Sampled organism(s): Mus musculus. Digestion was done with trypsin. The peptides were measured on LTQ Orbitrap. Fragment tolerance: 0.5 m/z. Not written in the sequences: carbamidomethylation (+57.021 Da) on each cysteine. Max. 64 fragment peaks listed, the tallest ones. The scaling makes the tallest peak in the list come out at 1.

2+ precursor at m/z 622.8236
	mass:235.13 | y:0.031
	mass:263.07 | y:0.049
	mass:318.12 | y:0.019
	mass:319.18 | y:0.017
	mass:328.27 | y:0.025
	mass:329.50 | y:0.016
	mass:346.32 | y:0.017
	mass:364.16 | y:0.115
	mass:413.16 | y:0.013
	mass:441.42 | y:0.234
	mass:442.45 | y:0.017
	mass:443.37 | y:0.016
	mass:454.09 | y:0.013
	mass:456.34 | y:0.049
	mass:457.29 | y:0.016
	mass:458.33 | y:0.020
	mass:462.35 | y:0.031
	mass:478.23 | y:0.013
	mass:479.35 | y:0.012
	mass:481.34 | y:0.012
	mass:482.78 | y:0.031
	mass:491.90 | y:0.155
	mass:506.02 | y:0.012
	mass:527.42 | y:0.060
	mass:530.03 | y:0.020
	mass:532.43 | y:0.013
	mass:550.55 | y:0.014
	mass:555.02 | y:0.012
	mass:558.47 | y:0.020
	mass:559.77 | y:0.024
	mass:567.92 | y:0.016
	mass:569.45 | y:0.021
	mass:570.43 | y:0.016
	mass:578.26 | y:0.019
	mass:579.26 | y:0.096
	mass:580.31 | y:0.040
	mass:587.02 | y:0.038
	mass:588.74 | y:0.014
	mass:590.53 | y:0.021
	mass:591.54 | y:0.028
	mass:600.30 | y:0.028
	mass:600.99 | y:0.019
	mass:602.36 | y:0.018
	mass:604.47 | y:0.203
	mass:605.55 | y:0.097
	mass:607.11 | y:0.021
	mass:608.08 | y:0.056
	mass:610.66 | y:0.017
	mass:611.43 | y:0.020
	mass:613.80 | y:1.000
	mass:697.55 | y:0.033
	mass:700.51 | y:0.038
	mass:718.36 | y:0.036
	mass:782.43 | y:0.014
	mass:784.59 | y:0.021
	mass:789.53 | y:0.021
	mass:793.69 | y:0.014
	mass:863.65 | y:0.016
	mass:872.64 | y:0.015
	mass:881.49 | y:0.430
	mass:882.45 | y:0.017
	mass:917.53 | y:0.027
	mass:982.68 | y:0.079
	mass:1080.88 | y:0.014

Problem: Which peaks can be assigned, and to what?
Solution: {"y2": 328.27, "y4": 456.34, "y5": 527.42, "y7": 697.55, "y8": 784.59, "y9": 881.49, "y9++": 441.42, "y10": 982.68, "y10++": 491.90, "b2": 263.07, "b3": 364.16, "b7": 718.36, "b8": 789.53, "b10": 917.53, "b7-H2O": 700.51, "a2": 235.13, "prec-H2O++": 613.80, "y4 isotope": 457.29, "y9 isotope": 882.45}

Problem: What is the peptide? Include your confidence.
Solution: DFTPSGIAGAFR(+6) 99%

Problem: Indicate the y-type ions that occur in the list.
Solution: y2, y4, y5, y7, y8, y9 and y10.

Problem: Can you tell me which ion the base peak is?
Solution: m/z 613.80 is prec-H2O++: the whole peptide after loss of water.